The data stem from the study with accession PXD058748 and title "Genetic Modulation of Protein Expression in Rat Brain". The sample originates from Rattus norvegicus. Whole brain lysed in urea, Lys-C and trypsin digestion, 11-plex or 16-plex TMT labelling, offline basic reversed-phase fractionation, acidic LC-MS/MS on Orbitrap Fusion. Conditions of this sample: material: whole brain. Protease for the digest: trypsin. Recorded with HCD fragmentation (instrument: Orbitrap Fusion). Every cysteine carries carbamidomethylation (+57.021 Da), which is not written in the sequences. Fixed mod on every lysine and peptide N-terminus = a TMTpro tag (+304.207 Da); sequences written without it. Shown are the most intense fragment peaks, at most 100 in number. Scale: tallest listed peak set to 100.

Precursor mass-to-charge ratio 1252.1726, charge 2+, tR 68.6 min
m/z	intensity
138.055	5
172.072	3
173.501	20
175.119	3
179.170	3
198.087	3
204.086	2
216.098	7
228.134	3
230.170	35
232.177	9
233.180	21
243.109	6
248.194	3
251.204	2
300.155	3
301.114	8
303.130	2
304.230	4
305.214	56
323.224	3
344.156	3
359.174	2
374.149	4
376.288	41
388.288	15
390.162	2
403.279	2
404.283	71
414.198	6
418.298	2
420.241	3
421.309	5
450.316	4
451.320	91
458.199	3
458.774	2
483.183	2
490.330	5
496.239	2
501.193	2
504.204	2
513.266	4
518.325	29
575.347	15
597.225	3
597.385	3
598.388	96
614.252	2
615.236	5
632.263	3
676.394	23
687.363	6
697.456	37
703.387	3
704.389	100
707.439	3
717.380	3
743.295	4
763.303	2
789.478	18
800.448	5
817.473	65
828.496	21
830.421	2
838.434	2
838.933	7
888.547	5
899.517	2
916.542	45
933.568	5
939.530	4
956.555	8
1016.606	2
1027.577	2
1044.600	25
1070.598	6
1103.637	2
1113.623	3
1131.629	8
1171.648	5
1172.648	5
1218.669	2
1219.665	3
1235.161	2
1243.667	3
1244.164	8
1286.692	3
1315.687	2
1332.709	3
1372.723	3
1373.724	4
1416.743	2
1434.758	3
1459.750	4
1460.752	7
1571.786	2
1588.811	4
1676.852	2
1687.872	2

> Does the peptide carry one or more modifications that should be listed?
The answer is no.

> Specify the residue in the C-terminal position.
Lysine (K)

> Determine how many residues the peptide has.
The peptide is 17 residues long.

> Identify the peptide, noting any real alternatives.
VNGEIVQSSNTNQMVFK, 99%

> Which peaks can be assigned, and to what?
mz,ion
704.389,b4
598.388,y2
451.320,y1
404.283,b1
817.473,b5
305.214,cleaved tag
916.542,b6
376.288,a1
697.456,y3
518.325,b2
1044.600,b7
676.394,a4
828.496,y4
789.478,a5
575.347,b3
1244.164,precursor-NH3++ iso1
1131.629,b8
301.114,int(NGE)
956.555,y5
216.098,int(QS)
1460.752,y10 iso1
414.198,int(NGEI)
1070.598,y6
243.109,int(NQ)
687.363,b4-NH3
1172.648,y7 iso1
800.448,b5-NH3
888.547,a6
1171.648,y7
490.330,a2
1373.724,y9 iso1
1459.750,y10
939.530,y5-NH3
374.149,int(NQM)
344.156,int(TNQ)
1332.709,b10
1243.667,precursor-NH3++
228.134,int(VQ)
198.087,int(QS-H2O)
172.072,int(NG)
300.155,int(GEI)
1372.723,y9
458.199,int(NTNQ)
1219.665,b9 iso1
1113.623,b8-H2O
1016.606,a7
899.517,b6-NH3
303.130,int(QSS)
359.174,int(QMV)
1315.687,b10-NH3
1218.669,b9
1027.577,b7-NH3
390.162,int(SSNT)
1103.637,a8

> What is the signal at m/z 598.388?
For m/z 598.388, the assignment is y2: the last 2 residues (FK), charge 1+.

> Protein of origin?
Oxaloacetate tautomerase Fahd2a, mitochondrial (Fahd2a, B2RYW9), residues 238 to 254.